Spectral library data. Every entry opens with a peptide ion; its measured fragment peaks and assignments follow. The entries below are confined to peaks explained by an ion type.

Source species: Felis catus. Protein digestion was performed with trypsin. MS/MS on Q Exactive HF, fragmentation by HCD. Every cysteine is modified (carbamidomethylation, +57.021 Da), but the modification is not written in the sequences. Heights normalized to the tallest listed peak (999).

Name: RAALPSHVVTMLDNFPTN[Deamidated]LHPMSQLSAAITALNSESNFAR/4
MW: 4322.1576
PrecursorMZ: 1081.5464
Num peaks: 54
358.204 215 b7-H2O 2+
367.209 875 b7 2+
412.267 229 b4
416.744 794 b8 2+
466.278 458 b9 2+
507.275 45 y4
507.797 999 b10-H2O 2+
516.802 633 b10 2+
573.318 266 b11-H2O 2+
578.339 53 b6-H2O
582.326 209 b11 2+
594.301 294 y5
596.356 238 b6
638.862 152 b12 2+
696.378 380 b13 2+
697.371 100 y13 2+
723.343 154 y6
733.411 238 b7
739.389 83 b20 3+
753.399 452 b14 2+
810.375 354 y7
818.431 53 b15-NH3 2+
826.935 440 b15 2+
832.481 156 b8
906.412 44 y8-H2O
907.390 163 y8-NH3
924.418 732 y8
931.541 139 b9
974.495 37 b18-H2O 2+
977.495 43 b27 3+
1020.463 91 y9-NH3
1037.507 552 y9
1040.043 93 b19 2+
1091.513 36 y10-NH3
1108.547 455 y10
1163.644 36 b11
1191.582 40 y11-H2O
1192.559 108 y11-NH3
1209.592 673 y11
1322.674 186 y12
1327.157 51 y25-H2O 2+
1336.165 107 y25 2+
1391.740 86 b13
1393.707 148 y13
1456.726 48 b27-H2O 2+
1464.729 90 y14
1465.727 101 b27 2+
1492.735 41 b28-NH3 2+
1501.245 189 b28 2+
1551.766 110 y15
1580.789 92 y29 2+
1652.836 108 b15
2108.071 279 y20
2216.150 54 b20
Estimated confidence: 90%

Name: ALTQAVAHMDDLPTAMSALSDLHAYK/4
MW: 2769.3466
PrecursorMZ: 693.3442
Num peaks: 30
252.134 425 internal PTA-H2O
268.166 113 b3-H2O
270.144 292 internal PTA
286.176 127 b3
290.118 123 internal AMS
301.152 228 internal TQA
310.177 230 y2
322.187 177 internal LHA
361.156 138 internal AMSA
366.176 110 internal DLH
381.214 342 y3
384.134 133 internal HMD
437.217 117 internal DLHA
499.161 182 internal HMDD
500.268 127 y9-H2O 2+
518.274 486 y4
568.264 213 b11-H2O 2+
624.809 179 b12-H2O 2+
625.310 270 b12-H2O 2+ isotope
631.358 444 y5
746.385 266 y6
833.416 999 y7
946.501 642 y8
981.447 164 y18-NH3 2+
1017.539 430 y9
1104.572 794 y10
1153.533 247 b11
1235.609 310 y11
1266.615 261 b12
1306.647 193 y12
Estimated confidence: 99%